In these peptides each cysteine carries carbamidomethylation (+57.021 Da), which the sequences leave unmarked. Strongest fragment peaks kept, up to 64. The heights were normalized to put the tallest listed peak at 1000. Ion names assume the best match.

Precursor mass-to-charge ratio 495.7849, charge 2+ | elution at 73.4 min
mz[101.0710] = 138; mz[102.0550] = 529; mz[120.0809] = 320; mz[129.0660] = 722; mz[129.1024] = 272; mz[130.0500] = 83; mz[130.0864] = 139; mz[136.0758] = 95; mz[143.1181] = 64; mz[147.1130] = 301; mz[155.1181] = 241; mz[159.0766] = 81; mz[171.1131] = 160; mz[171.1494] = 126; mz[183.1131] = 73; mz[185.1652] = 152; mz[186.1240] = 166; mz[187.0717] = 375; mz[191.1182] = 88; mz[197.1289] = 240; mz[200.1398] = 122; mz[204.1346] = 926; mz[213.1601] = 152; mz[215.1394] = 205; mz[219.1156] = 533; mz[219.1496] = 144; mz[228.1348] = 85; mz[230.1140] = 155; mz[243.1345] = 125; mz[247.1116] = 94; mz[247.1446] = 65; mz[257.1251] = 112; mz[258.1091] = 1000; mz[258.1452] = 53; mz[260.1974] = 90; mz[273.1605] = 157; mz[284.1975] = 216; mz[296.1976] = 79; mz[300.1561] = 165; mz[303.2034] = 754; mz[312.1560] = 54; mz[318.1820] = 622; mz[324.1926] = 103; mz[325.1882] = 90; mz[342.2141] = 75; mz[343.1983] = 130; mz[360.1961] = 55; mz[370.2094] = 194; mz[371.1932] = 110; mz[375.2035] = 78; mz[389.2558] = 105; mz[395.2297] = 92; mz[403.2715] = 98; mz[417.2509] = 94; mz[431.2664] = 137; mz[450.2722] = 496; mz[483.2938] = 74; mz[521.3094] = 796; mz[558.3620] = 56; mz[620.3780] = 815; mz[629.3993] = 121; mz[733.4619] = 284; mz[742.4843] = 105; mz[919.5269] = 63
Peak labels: 258.1091 -> b3; 204.1346 -> y2; 620.3780 -> y6; 521.3094 -> y5; 303.2034 -> y3; 129.0660 -> b2; 318.1820 -> internal-VAF; 102.0550 -> immonium E; 450.2722 -> y4; 187.0717 -> internal-GE; 120.0809 -> immonium F; 147.1130 -> y1; 733.4619 -> y7; 129.1024 -> y1-18; 284.1975 -> internal-IVA; 215.1394 -> internal-EI-28; 186.1240 -> y2-18; 300.1561 -> internal-GEI; 171.1131 -> internal-VA; 230.1140 -> a3; 213.1601 -> internal-IV; 185.1652 -> internal-IV-28; 219.1496 -> internal-FV-28; 130.0864 -> y1-17; 101.0710 -> a2; 431.2664 -> internal-IVAF; 343.1983 -> a4; 243.1345 -> internal-EI; 371.1932 -> b4; 417.2509 -> internal-VAFV; 159.0766 -> internal-GE-28; 375.2035 -> internal-AFVG; 247.1446 -> internal-FV; 143.1181 -> internal-VA-28; 919.5269 -> y9
Possible peptides: {"AGEIVAFVGK": "almost certain, 99%"}
Mods: none; Monoisotopic mass: 989.5546 Da; Mass error: +0.7 ppm; Backbone bonds with an ion: 9 of 9; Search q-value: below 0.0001; Organism: Fusobacterium nucleatum; Observed mass: 989.555 Da; Residues whose order the peaks leave open: none
Further peaks fit a co-eluting peptide: M(ox)VIAANIIK (2+), giving 247.1116 -> b2; 260.1974 -> y2; 360.1961 -> b3; 558.3620 -> y5; 629.3993 -> y6; 742.4843 -> y7

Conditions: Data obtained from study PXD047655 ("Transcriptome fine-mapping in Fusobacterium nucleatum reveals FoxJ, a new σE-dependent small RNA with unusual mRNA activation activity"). Source organism: Fusobacterium nucleatum subsp. nucleatum ATCC 23726. Gel band excision with in-gel trypsin digestion, or reduction/alkylation, acetone precipitation, Lys-C/trypsin digestion of total protein; nanoLC-MS/MS on Orbitrap Fusion ETD with EASY-nLC 1000; MaxQuant label-free quantification. Sample details: strain: ATCC 23726; material: cells; genome: NZ_CP028109.1. Digestion of the proteins employed trypsin. Note that the data were acquired on Orbitrap Fusion with HCD fragmentation.